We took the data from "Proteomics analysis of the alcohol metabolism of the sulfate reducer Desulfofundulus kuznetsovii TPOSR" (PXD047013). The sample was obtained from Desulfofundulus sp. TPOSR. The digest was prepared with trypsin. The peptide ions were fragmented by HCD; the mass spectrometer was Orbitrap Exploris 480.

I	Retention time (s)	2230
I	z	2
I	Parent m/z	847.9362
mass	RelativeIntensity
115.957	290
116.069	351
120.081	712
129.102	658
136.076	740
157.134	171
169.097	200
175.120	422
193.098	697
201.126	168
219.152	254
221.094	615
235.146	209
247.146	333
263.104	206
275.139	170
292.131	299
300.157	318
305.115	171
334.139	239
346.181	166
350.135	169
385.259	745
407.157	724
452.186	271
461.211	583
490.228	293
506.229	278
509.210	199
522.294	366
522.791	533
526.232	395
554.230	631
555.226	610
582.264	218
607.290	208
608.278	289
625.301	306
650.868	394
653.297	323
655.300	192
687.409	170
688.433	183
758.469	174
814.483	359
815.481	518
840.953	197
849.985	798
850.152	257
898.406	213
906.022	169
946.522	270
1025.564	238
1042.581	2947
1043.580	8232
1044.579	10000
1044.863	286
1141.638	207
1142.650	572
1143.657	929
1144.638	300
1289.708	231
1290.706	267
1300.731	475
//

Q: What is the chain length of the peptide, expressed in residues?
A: Peptide length = 16 residues.

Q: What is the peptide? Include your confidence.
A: GYADFVPMGASTIPLR 0.99

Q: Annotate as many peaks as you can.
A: {"120.081": "immonium F", "136.076": "immonium Y", "175.120": "y1", "193.098": "a2", "221.094": "b2", "292.131": "b3", "334.139": "internal ADF", "350.135": "internal YAD", "385.259": "y3", "407.157": "b4", "526.232": "a5", "554.230": "b5", "625.301": "a6", "653.297": "b6", "814.483": "y8", "1042.581": "y10", "1141.638": "y11"}

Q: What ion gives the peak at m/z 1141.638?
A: It is y11 at m/z 1141.638: the last 11 residues (VPMGASTIPLR), charge 1+.

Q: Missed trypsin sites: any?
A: None present.

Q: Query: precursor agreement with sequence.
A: Since the calculated m/z is 847.9322, the error works out to +4.8 ppm.